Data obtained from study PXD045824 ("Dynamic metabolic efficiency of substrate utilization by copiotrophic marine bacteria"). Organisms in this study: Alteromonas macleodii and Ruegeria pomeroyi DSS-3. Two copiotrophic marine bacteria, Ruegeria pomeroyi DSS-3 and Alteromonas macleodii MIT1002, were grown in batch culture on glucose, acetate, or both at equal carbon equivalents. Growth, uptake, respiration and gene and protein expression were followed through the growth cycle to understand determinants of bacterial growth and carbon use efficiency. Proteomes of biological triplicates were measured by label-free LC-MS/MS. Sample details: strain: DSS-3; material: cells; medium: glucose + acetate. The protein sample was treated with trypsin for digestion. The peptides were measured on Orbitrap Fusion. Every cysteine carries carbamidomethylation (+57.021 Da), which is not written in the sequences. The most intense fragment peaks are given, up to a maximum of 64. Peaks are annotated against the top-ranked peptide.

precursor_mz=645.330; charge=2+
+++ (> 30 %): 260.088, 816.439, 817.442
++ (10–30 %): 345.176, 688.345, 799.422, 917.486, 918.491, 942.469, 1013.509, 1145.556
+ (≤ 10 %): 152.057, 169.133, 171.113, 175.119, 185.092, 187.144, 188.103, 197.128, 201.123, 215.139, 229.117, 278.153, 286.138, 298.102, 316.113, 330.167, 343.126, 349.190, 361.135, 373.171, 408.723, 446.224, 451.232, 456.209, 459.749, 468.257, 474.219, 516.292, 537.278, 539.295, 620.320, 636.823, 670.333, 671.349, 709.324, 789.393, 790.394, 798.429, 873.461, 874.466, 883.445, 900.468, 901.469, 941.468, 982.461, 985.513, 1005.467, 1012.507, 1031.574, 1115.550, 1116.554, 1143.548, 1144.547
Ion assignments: y2 at 278.153; y3 at 349.190; y5 at 620.320; y7 at 816.439; y7++ at 408.723; y8 at 917.486; b3 at 260.088; b4 at 373.171; b5 at 474.219; b9 at 941.468; b10 at 1012.507; b11 at 1143.548; y7-H2O at 798.429; y8-NH3 at 900.468; b5-H2O at 456.209; a4 at 345.176; a5 at 446.224; a11 at 1115.550; internal PV-CO at 169.133; internal LT-CO at 187.144; internal PV at 197.128; internal DL-CO at 201.123; internal LT at 215.139; internal DL at 229.117; internal GDL at 286.138; internal DLT at 330.167; internal PVRD at 468.257; internal PVRDA at 539.295; internal PVRDAM at 670.333; b9 isotope at 942.469
Interpretation: SGDLTPVRDAMK
Match confidence: 99%
PTMs: none | Calculated mass: 1288.6445 Da | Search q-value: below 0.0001 | Precursor neutral mass: 1288.645 Da | Order taken from the database: S1-D3, P6-V7, R8-D9